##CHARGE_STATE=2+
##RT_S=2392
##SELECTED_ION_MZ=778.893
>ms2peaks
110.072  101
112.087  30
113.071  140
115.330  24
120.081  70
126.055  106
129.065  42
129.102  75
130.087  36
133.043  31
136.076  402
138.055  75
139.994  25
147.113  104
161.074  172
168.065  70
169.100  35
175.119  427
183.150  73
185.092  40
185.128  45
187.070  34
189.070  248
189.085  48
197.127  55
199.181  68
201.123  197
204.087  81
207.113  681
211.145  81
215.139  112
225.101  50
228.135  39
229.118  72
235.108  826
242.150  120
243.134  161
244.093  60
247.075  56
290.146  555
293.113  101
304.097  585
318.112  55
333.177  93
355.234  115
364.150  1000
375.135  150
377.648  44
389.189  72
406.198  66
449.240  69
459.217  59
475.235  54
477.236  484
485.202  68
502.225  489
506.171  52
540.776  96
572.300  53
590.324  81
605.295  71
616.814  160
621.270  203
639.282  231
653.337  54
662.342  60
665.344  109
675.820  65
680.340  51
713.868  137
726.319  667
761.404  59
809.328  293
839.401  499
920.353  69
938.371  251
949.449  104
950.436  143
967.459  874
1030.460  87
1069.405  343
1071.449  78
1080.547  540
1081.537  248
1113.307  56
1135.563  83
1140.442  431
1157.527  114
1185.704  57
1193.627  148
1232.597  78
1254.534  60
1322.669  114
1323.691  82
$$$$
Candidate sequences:
1. AYELIQISHPDDR, high
Modified residues: none
Theoretical neutral mass: 1555.7631 Da
Intensity explained: 60%
Cleavages seen: 10 of 12
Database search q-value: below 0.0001
Precursor neutral mass: 1555.771 Da
Peaks accounted for: 364.150 -> b3, 967.459 -> y8, 235.108 -> b2, 207.113 -> a2, 726.319 -> y6, 290.146 -> y2, 1080.547 -> y9, 839.401 -> y7, 502.225 -> y4, 477.236 -> b4, 175.119 -> y1, 136.076 -> Y immonium, 639.282 -> y5, 621.270 -> y5-H2O, 201.123 -> int(IS), 243.134 -> int(EL), 1193.627 -> y10, 950.436 -> y8-NH3, 242.150 -> int(IQ), 355.234 -> int(LIQ), 1322.669 -> y11, 215.139 -> int(EL-CO), 949.449 -> y8-H2O, 293.113 -> int(YE), 110.072 -> H immonium, 540.776 -> y9^2, 590.324 -> b5, 449.240 -> a4, 485.202 -> y4-NH3, 406.198 -> int(YEL), 112.087 -> R-NH3 immonium

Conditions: Peptides were produced with trypsin as the protease. Ions fragmented via HCD.